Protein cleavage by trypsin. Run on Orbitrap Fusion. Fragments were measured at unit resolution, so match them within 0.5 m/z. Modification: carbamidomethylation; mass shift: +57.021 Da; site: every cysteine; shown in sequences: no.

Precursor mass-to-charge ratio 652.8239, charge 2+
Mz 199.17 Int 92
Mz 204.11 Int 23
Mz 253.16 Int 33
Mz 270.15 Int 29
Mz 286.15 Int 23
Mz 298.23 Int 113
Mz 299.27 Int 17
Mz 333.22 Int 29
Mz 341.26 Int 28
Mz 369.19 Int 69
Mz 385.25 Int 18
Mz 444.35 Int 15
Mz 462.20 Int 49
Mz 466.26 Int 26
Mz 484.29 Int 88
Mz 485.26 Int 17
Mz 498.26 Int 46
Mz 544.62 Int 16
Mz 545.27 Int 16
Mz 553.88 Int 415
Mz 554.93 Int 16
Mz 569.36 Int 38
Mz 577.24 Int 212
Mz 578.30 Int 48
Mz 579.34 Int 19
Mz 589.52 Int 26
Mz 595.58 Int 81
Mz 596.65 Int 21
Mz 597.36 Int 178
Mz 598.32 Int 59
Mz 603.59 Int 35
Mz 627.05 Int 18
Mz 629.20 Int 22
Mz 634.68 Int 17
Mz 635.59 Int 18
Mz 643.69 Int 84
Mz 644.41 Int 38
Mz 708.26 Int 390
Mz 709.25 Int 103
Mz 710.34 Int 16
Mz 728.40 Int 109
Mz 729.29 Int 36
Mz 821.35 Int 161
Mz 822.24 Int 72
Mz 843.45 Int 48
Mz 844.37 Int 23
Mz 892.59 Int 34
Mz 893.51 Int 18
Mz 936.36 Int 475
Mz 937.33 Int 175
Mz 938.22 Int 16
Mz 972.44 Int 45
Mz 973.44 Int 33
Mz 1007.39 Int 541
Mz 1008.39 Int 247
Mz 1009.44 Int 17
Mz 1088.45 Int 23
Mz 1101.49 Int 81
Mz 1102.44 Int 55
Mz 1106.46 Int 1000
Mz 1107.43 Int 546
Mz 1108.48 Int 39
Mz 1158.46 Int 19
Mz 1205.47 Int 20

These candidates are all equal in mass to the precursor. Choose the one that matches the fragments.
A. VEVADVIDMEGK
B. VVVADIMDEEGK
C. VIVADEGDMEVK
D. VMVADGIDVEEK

Answer: B
Matched b and y fragment ions: 8 for A, 22 for B, 5 for C and 3 for D.

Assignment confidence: 0.99
Ion assignments: y10 (1106.46); y10 isotope (1107.43); y9 (1007.39); y8 (936.36); y10^2+ (553.88); y6 (708.26); y9 isotope (1008.39); y5 (577.24); b6 (597.36); y8 isotope (937.33); y7 (821.35); b3 (298.23); b7 (728.40); y6 isotope (709.25); b2 (199.17); b5 (484.29); p-H2O^2+ (643.69); b10 (1101.49); y7 isotope (822.24); b4 (369.19); b6 isotope (598.32); b10 isotope (1102.44); y4 (462.20); b8 (843.45); y5 isotope (578.30); b9 (972.44); a6 (569.36); b7 isotope (729.29); b9 isotope (973.44); y3 (333.22); a3 (270.15); a4 (341.26); b5-H2O (466.26); y2 (204.11); b8 isotope (844.37); y10-H2O (1088.45); b5 isotope (485.26)